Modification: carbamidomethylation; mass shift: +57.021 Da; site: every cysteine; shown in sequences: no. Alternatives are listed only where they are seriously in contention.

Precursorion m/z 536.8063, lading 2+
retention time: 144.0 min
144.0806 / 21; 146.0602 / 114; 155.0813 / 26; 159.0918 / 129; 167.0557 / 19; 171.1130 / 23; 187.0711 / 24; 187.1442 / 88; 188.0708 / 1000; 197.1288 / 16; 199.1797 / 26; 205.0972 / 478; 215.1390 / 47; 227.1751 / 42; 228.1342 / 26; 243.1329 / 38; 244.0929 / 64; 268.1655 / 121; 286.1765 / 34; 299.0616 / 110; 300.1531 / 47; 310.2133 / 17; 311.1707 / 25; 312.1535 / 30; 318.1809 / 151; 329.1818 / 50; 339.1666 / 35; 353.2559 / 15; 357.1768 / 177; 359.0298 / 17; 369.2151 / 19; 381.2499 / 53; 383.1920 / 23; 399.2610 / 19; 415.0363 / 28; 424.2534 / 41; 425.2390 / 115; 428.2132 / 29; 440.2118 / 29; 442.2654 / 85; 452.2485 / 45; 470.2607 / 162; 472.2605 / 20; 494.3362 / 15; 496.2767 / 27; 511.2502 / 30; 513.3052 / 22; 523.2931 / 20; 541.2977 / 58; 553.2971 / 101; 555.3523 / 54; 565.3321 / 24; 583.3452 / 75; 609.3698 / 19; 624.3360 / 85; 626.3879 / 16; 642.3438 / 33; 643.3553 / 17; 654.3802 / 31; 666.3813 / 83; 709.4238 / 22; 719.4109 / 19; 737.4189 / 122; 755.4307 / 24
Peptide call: LGGELLATLW [very high]
Formula: C51H81N11O14
Explained intensity: 44%
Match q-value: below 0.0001
Protein match: Small ribosomal subunit protein uS8 (rpsH, Q6MJ26)
Measured neutral mass: 1071.598 Da
Order not fixed by the main ion series: L1-G2
Peak identities:
144.0806 / 21 "unassigned"; 146.0602 / 114 "unassigned"; 155.0813 / 26 "unassigned"; 159.0918 / 129 "imm W"; 167.0557 / 19 "unassigned"; 171.1130 / 23 "b2"; 187.0711 / 24 "unassigned"; 187.1442 / 88 "unassigned"; 188.0708 / 1000 "unassigned"; 197.1288 / 16 "unassigned"; 199.1797 / 26 "unassigned"; 205.0972 / 478 "y1"; 215.1390 / 47 "unassigned"; 227.1751 / 42 "unassigned"; 228.1342 / 26 "b3"; 243.1329 / 38 "unassigned"; 244.0929 / 64 "GGE internal"; 268.1655 / 121 "LAT-H2O internal"; 286.1765 / 34 "LAT internal"; 299.0616 / 110 "unassigned"; 300.1531 / 47 "GEL internal"; 310.2133 / 17 "unassigned"; 311.1707 / 25 "unassigned"; 312.1535 / 30 "unassigned"; 318.1809 / 151 "y2"; 329.1818 / 50 "a4"; 339.1666 / 35 "b4-H2O"; 353.2559 / 15 "unassigned"; 357.1768 / 177 "b4"; 359.0298 / 17 "unassigned"; 369.2151 / 19 "unassigned"; 381.2499 / 53 "unassigned"; 383.1920 / 23 "unassigned"; 399.2610 / 19 "LLAT internal"; 415.0363 / 28 "unassigned"; 424.2534 / 41 "unassigned"; 425.2390 / 115 "unassigned"; 428.2132 / 29 "unassigned"; 440.2118 / 29 "unassigned"; 442.2654 / 85 "a5"; 452.2485 / 45 "b5-H2O"; 470.2607 / 162 "b5"; 472.2605 / 20 "y4-H2O"; 494.3362 / 15 "unassigned"; 496.2767 / 27 "unassigned"; 511.2502 / 30 "unassigned"; 513.3052 / 22 "unassigned"; 523.2931 / 20 "unassigned"; 541.2977 / 58 "unassigned"; 553.2971 / 101 "unassigned"; 555.3523 / 54 "a6"; 565.3321 / 24 "b6-H2O"; 583.3452 / 75 "b6"; 609.3698 / 19 "unassigned"; 624.3360 / 85 "unassigned"; 626.3879 / 16 "a7"; 642.3438 / 33 "unassigned"; 643.3553 / 17 "unassigned"; 654.3802 / 31 "b7"; 666.3813 / 83 "unassigned"; 709.4238 / 22 "unassigned"; 719.4109 / 19 "unassigned"; 737.4189 / 122 "b8-H2O"; 755.4307 / 24 "b8"

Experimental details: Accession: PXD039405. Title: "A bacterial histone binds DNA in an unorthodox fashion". Conditions of this sample: organism: Bdellovibrio bacteriovorus; material: cells; extract: whole cell extract; method: Q Exactive, HCD, 120 min gradient. Enzymatic digestion was performed using trypsin. For these spectra the fragmentation method was HCD.